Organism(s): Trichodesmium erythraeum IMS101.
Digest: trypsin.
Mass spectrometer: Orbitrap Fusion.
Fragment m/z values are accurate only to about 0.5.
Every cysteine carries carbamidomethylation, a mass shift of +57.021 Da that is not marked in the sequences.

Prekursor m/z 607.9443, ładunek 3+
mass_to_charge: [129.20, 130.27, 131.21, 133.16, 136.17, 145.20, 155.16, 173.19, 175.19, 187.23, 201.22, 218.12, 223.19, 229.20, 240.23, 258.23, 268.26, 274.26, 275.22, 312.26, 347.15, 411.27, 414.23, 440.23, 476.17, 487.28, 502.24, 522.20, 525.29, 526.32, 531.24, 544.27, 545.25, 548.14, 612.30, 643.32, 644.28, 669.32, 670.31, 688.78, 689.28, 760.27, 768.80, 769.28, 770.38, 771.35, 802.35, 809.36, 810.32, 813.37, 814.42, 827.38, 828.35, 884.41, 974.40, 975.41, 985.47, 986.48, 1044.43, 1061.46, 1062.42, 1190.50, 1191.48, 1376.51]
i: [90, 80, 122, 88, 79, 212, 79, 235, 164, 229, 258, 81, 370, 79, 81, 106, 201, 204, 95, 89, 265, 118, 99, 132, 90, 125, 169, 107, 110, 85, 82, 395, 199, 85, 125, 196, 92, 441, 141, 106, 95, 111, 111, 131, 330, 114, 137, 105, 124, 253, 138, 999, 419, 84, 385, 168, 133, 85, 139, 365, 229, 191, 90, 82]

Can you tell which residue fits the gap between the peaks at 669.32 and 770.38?
The difference is 101.06, which corresponds to threonine (T), residue mass 101.05.

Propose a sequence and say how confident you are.
ATLCGEESFGTGSNHVR - 99%

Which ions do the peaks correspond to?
[(155.16, "b2-H2O"), (173.19, "b2"), (175.19, "y1"), (258.23, "a3"), (274.26, "y2"), (411.27, "y3"), (414.23, "y8 2+"), (522.20, "y10-H2O 2+"), (525.29, "y4"), (531.24, "y10 2+"), (612.30, "y5"), (669.32, "y6"), (670.31, "y6 isotope"), (688.78, "y13 2+"), (769.28, "y14 2+"), (770.38, "y7"), (771.35, "y7 isotope"), (809.36, "y8-H2O"), (810.32, "y8-NH3"), (827.38, "y8"), (828.35, "y8 isotope"), (974.40, "y9"), (975.41, "y9 isotope"), (1044.43, "y10-NH3"), (1061.46, "y10"), (1062.42, "y10 isotope"), (1190.50, "y11"), (1191.48, "y11 isotope"), (1376.51, "y13")]

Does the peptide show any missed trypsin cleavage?
Missed cleavages: none.

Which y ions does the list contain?
y1, y2, y3, y4, y5, y6, y7, y8, y9, y10, y11, y13 and y14.

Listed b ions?
b2.

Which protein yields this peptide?
phosphoglucomutase (alpha-D-glucose-1,6-bisphosphate-dependent) (Tery_1084, Q116X2), residues 359 to 375.